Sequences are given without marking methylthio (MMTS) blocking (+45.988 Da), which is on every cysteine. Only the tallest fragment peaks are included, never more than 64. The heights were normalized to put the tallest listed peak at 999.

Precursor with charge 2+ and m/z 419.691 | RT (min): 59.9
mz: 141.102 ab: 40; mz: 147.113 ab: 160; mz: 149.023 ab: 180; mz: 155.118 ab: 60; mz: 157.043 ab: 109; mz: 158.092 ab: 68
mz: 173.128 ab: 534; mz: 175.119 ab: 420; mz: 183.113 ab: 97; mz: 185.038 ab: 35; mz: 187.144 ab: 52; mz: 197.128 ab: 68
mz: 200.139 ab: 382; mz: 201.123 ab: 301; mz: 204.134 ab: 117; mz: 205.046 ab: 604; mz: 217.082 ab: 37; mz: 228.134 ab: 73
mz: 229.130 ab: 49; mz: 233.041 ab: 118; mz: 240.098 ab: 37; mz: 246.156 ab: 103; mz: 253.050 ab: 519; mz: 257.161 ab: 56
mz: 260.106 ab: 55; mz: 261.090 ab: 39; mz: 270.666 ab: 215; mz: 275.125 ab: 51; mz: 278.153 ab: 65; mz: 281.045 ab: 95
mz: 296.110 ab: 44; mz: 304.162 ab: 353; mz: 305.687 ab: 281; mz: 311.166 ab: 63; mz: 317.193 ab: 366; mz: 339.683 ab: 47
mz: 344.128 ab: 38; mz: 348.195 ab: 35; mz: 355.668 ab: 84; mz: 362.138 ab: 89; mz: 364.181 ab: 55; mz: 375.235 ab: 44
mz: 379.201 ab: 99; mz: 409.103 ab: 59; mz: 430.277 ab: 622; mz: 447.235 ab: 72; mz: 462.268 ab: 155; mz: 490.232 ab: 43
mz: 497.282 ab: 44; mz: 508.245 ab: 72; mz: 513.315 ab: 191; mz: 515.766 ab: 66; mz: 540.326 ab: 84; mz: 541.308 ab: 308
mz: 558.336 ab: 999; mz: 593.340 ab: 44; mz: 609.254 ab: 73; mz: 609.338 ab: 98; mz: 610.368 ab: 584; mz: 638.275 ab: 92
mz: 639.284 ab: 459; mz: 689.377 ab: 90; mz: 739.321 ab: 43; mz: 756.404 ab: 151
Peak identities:
558.34	y5
430.28	y4
253.05	a2
175.12	y1
317.19	y3
541.31	y5-NH3
246.16	y2
281.05	b2
689.38	y6
158.09	y1-NH3
409.10	b3
229.13	y2-NH3
Sequence: CMQLAAR (confidence 99%)
Elemental formula: C32H59N11O9S3 | Bond coverage: 6 of 6 | Source protein: RNA-binding protein 39 (Rbm39, Q8VH51) | Residues: 157-163 | Species: Mus musculus | Cleavage: one end was not made by the enzyme

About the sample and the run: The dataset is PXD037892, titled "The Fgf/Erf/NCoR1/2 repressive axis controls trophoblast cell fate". Origin (species): Mus musculus. The study asks how Fgf/Erk signalling inhibition in mouse trophoblast stem cells turns the repressor Erf into a partner of the NCoR1/2 co-repressor complex to drive differentiation. Flag-tagged Erf or Tbl1x was pulled down from nuclear extracts of PD0325901-treated cells and interactors were identified by mass spectrometry. These two runs are Tbl1x-3xFlag pull-downs after PD treatment. The proteins underwent trypsin digestion. Fragmentation: HCD.